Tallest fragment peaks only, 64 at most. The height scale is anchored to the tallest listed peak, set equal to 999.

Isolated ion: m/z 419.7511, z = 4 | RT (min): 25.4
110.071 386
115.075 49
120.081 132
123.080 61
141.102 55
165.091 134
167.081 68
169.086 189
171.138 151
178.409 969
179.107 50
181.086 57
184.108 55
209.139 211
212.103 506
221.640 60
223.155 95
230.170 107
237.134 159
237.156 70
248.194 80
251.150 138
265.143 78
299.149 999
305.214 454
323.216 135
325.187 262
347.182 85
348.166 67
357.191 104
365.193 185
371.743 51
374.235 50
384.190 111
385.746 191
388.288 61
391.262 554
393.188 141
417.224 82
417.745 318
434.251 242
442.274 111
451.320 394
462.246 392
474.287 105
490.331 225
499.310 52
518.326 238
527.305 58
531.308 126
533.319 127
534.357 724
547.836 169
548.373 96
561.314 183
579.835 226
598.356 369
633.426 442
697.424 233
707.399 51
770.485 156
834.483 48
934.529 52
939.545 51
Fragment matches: y1 +K(tmtpro) = 451.32 | y2 +M(ox) = 598.36 | y3 +V = 697.42 | y4 +H = 834.48 | y4++ = 417.75 | y5++ +L = 474.29 | y6++ +N = 531.31 | y7++ +P = 579.84 | b2 +(tmtpro)-NV = 518.33 | y2-CH4SO = 534.36 | y3-CH4SO = 633.43 | y4-CH4SO = 770.49 | y4-CH4SO++ = 385.75 | y6-CH4SO++ = 499.31 | y7-CH4SO++ = 547.84 | a1 = 391.26 | a2 = 490.33 | int. PNL = 325.19 | int. NLH = 365.19 | int. PNLH = 462.25 | int. PNLHV = 561.31 | H immonium = 110.07 | tag ion = 305.21
Interpretation: (tmtpro)-NVPNLHVM(ox)K(tmtpro) 0.99
Modified residues: a TMTpro tag on the N-terminus, oxidation on M8 and a TMTpro tag on K9
Chemical formula: C62[13C]14H128N16[15N]4O19S
Error: +1.0 ppm
Explained intensity: 51%
Bonds covered: 7 of 8
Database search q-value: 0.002

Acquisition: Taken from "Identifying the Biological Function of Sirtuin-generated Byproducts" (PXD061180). Sample species: Homo sapiens. Experimental condition: strain: HCT116; material: cell lysate; extract: soluble fraction after 48-58 °C heat gradient; multiplexed treatments: water control, O-acetyl-ADP-ribose, ADP-ribose, nicotinamide, NAD, AMP (1 mM each). The protease here was trypsin. Acquisition: HCD on Orbitrap Fusion Lumos.